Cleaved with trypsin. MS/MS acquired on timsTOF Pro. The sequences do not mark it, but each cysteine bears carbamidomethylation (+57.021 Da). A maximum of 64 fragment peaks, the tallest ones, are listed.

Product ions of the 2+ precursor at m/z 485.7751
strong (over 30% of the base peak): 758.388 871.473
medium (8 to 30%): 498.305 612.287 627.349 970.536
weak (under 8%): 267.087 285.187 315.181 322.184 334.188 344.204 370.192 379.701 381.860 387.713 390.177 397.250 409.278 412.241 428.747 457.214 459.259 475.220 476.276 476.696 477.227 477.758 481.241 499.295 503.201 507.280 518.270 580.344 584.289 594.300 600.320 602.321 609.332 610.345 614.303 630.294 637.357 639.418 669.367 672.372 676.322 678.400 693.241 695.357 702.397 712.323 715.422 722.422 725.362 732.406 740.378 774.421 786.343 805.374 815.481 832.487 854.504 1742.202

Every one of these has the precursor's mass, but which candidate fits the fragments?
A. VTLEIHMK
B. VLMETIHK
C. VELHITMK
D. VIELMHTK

Candidate B. Matched b and y fragment ions: 1 for A, 6 for B, 2 for C and 4 for D.

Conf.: 0.99
Peaks accounted for:
498.31	y4
627.35	y5
758.39	y6
379.70	y6 2+
871.47	y7
344.20	b3
609.33	y5-H2O
740.38	y6-H2O
669.37	b6-H2O
970.54	precursor
475.22	internal-LMET
481.24	internal-ETIH